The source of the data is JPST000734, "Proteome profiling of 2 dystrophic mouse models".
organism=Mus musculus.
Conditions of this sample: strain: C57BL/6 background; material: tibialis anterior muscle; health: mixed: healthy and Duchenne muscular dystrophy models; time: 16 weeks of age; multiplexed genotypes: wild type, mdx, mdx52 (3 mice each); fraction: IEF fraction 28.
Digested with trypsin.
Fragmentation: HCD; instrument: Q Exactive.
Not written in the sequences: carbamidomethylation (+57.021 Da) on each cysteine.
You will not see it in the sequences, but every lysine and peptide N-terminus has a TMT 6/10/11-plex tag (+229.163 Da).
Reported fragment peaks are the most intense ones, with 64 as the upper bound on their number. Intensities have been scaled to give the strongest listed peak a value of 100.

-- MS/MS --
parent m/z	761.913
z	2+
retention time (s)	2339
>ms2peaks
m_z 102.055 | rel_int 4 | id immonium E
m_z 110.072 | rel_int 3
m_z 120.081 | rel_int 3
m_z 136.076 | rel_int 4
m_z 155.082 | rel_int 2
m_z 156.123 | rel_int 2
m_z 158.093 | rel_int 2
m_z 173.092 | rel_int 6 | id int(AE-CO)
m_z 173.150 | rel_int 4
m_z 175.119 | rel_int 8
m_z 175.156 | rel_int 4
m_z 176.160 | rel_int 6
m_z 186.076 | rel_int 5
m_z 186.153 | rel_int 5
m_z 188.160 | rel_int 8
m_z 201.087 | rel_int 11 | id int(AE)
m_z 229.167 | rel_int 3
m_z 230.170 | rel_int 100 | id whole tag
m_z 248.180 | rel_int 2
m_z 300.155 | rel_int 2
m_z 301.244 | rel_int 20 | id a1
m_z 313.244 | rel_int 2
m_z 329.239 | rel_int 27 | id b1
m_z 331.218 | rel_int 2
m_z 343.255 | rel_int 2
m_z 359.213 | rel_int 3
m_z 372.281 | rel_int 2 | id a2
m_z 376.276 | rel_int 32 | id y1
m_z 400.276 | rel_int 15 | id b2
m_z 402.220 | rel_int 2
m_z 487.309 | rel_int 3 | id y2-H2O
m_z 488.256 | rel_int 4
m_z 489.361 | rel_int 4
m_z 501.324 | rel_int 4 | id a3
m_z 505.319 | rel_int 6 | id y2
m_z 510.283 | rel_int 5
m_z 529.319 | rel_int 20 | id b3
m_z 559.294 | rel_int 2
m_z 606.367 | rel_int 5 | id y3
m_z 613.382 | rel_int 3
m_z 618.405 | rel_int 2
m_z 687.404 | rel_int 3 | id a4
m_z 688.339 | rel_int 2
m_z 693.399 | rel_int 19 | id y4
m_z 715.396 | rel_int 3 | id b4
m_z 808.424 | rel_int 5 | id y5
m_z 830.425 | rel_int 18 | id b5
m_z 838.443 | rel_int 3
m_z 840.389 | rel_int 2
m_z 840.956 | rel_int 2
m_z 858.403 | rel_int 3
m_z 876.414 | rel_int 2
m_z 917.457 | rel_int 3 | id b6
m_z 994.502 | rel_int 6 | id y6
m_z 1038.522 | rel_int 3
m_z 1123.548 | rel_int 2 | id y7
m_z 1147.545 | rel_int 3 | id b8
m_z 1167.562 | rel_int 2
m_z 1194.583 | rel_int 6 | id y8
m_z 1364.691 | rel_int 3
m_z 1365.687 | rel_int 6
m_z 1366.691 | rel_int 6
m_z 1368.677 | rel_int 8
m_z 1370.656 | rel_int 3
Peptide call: VAEWDSTEK
Confidence: 0.99
Other contenders: nothing close
Mods: only the fixed ones | Formula: C62[13C]8H109N13[15N]2O22 | Theoretical neutral mass: 1521.8081 Da | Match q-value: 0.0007 | Species: Mus musculus | Precursor neutral mass: 1521.811 Da | Order not shown by the fragments: none